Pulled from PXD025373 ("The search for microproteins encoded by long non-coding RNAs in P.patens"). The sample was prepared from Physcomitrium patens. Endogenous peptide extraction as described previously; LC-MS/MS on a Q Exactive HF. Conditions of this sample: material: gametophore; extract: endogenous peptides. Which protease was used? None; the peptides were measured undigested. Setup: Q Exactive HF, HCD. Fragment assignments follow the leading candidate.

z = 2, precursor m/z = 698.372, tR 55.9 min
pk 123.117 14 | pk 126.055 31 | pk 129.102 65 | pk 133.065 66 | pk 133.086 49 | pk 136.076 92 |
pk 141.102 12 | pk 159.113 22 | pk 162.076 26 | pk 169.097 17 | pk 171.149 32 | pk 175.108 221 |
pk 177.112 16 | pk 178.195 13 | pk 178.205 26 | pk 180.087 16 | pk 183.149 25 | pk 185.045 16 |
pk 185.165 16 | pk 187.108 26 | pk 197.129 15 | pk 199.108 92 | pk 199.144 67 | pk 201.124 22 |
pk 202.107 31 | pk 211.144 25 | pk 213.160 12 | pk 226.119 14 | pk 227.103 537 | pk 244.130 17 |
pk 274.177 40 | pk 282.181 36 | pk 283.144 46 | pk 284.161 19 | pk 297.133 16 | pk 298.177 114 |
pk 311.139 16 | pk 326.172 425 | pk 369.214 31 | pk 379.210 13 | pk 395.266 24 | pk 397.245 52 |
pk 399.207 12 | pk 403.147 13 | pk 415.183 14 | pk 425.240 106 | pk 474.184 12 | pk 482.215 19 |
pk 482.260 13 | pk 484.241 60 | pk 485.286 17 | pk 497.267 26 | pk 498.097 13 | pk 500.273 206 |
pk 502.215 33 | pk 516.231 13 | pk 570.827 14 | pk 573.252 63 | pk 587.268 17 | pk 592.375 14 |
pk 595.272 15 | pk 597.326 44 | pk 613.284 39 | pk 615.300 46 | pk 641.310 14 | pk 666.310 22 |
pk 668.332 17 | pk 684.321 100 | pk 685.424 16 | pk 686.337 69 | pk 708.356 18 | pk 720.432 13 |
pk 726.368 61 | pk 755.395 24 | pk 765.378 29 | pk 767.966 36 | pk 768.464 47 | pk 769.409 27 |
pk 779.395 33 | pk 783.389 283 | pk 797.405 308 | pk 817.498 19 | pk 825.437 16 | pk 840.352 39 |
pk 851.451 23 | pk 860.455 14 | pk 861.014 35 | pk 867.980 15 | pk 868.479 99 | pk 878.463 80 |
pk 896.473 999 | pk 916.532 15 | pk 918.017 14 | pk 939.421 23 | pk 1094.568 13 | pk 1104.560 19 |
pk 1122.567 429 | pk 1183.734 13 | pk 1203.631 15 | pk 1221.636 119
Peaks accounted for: 175.11 (y2) | 274.18 (y3) | 500.27 (y5) | 211.14 (b2) | 395.27 (b4) | 597.33 (b6) | 726.37 (b7) | 797.41 (b8) | 896.47 (b9) | 1122.57 (b11) | 1221.64 (b12) | 482.26 (y5-H2O) | 708.36 (b7-H2O) | 779.40 (b8-H2O) | 878.46 (b9-H2O) | 1104.56 (b11-H2O) | 1203.63 (b12-H2O) | 183.15 (a2) | 769.41 (a8) | 868.48 (a9) | 1094.57 (a11) | 171.15 (int(VV-CO)) | 197.13 (int(VP)) | 199.11 (int(PE-CO)) | 199.14 (int(VV)) | 227.10 (int(PE)) | 282.18 (int(PIA)) | 326.17 (int(VPE)) | 369.21 (int(PIAS)) | 403.15 (int(ASDE)) | 415.18 (int(DEAV)) | 425.24 (int(VPEV)) | 484.24 (int(PIASD)) | 613.28 (int(PIASDE))
Top candidate: LPIASDEAVPEVVG (99%)
Chemical formula: C62H102N14O22
Calculated monoisotopic mass: 1394.7293 Da
Intensity explained: 67%
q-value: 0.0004